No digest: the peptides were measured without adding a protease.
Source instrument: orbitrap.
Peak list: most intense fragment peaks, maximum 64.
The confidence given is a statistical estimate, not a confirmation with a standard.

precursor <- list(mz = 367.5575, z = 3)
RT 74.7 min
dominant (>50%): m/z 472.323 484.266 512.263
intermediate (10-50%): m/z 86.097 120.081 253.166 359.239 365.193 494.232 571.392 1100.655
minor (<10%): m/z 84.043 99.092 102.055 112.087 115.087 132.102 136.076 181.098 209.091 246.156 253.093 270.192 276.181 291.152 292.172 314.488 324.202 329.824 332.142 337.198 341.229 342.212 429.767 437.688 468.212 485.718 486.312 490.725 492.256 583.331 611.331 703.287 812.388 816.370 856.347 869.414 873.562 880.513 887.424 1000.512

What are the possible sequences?
EPRFVLRAL
Confidence: firm, 99%

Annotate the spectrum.
- y4, 472.323
- b4-H2O, 512.263
- b3-H2O, 365.193
- Imm-F, 120.081
- Imm-L/I, 86.097
- y3, 359.239
- y5, 571.392
- precursor, 1100.655
- b5-H2O, 611.331
- b7-H2O, 880.513
- y3-NH3, 342.212
- y8 2+, 486.312
- Imm-E-H2O, 84.043
- int LR, 270.192
- Imm-R-NH3, 112.087
- a1, 102.055
- y1, 132.102
- y3-H2O, 341.229
- b2-H2O, 209.091

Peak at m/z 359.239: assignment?
m/z 359.239 is identified as y3, representing the last 3 residues (RAL), charge 1+.

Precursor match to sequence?
Computed m/z 367.5573, giving +0.4 ppm error.